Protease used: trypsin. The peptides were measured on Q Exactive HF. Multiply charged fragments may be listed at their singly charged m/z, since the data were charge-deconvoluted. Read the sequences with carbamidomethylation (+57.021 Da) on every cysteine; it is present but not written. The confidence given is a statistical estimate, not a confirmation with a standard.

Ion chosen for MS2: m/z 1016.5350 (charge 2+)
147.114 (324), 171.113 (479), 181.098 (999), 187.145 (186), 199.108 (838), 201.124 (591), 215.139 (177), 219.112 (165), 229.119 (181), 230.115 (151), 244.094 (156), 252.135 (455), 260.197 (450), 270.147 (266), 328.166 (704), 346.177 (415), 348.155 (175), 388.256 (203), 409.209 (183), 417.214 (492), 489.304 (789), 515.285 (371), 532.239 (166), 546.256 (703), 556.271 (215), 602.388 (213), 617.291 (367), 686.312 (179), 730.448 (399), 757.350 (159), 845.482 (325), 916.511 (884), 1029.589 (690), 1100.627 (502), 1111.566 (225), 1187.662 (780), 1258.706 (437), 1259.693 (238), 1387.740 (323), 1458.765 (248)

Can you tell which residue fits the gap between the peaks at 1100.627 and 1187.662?
The residue matching the gap of 87.035 is serine (S), residue mass 87.032.

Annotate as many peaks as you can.
147.114  y1
171.113  PT-CO internal
181.098  PT-H2O internal
187.145  IT-CO internal
199.108  PT internal
201.124  a2
215.139  IT internal
219.112  FA internal
229.119  b2
230.115  TQ internal
244.094  DQ internal
260.197  y2
328.166  PTF-H2O internal
346.177  PTF internal
348.155  FAE internal
388.256  y3
409.209  b4-H2O
417.214  PTFA internal
489.304  y4
546.256  PTFAE internal
556.271  b5-H2O
602.388  y5
617.291  PTFAEA internal
730.448  y6
845.482  y7
916.511  y8
1029.589  y9
1100.627  y10
1187.662  y11
1258.706  y12
1387.740  y13
1458.765  y14

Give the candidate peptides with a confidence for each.
DIPTFAEASAIADQITQLK 0.99

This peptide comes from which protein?
ATP synthase subunit gamma (SMACR_04615, A0A8S9A2K9), residues 159 to 177.

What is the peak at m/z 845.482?
Ion: y7. m/z: 845.482. Corresponds to the last 7 residues (DQITQLK), charge 1+.